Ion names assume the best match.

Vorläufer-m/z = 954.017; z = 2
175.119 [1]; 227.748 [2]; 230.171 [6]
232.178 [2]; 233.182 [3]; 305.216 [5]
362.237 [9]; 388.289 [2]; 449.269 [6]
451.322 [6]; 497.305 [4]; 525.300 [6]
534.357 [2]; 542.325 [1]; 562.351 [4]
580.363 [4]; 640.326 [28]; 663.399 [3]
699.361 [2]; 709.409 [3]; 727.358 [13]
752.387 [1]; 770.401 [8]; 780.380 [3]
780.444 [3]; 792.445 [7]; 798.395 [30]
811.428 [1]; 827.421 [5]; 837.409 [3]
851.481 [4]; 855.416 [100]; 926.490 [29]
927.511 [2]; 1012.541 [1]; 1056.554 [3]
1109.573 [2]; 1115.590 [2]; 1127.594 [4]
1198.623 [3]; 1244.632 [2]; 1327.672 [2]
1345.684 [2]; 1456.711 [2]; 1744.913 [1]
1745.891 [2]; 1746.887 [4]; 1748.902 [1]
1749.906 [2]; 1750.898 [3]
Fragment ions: y(1) +K(+304.21) at 451.322; y(2) +E at 580.363; y(3) +E at 709.409; y(4) +A at 780.444; y(5) +A at 851.481; y(7) +YT at 1115.590; y(8) +E at 1244.632; y(9) +T at 1345.684; b(1) +(+304.21)-G at 362.237; b(2) +S at 449.269; b(3) +I at 562.351; b(4) +T at 663.399; b(5) +E at 792.445; b(7) +YT at 1056.554; b(8) +A at 1127.594; b(9) +A at 1198.623; b(10) +E at 1327.672; b(11) +E at 1456.711; b(8)-H2O at 1109.573; a(3) at 534.357; whole tag at 305.216
Possible peptides:
  (+304.21)-GSITEYTAAEEK(+304.21) 99%
Mods: a TMTpro tag on the N-terminus and a TMTpro tag on K12
Elemental formula: C71[13C]14H137N15[15N]4O29
Matched intensity: 23%
Bond coverage: 10 of 11
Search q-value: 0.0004
Source protein: BCL2/adenovirus E1B 19 kDa protein-interacting protein 2 (BNIP2, Q12982)
Position in protein: 113-124
Organism: Homo sapiens
Measured neutral mass: 1906.019 Da
Residues the ladder does not order: Y6-T7

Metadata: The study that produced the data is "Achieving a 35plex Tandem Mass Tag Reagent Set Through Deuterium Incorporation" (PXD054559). The specimen is from Homo sapiens. The sample: material: cells. Protein cleavage by trypsin. Fragmented by HCD.